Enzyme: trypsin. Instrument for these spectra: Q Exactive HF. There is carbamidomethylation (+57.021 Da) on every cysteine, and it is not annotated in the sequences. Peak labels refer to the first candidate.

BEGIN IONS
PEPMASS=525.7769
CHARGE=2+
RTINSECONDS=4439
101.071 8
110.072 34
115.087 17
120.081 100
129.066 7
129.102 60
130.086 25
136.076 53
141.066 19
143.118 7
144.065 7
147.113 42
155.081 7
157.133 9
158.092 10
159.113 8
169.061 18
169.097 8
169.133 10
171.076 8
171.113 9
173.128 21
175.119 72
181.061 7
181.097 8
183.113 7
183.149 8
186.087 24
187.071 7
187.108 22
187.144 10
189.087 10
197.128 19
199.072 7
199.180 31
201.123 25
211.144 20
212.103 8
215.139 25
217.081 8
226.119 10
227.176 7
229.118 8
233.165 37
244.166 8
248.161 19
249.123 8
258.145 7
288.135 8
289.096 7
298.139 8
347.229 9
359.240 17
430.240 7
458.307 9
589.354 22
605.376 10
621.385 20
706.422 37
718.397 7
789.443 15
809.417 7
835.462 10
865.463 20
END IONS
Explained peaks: 120.081 imm(F), 129.102 y1-H2O, 130.086 y1-NH3, 147.113 y1, 158.092 a2, 169.061 b2-NH3, 186.087 b2, 248.161 y2, 347.229 y3, 589.354 y5, 718.397 y6, 865.463 y7
Possible identities:
1. ANFEELVTK	99%
Calculated mass: 1049.5393 Da
Precursor mass error: -0.1 ppm
Intensity explained: 32%
Bond coverage: 6 of 8
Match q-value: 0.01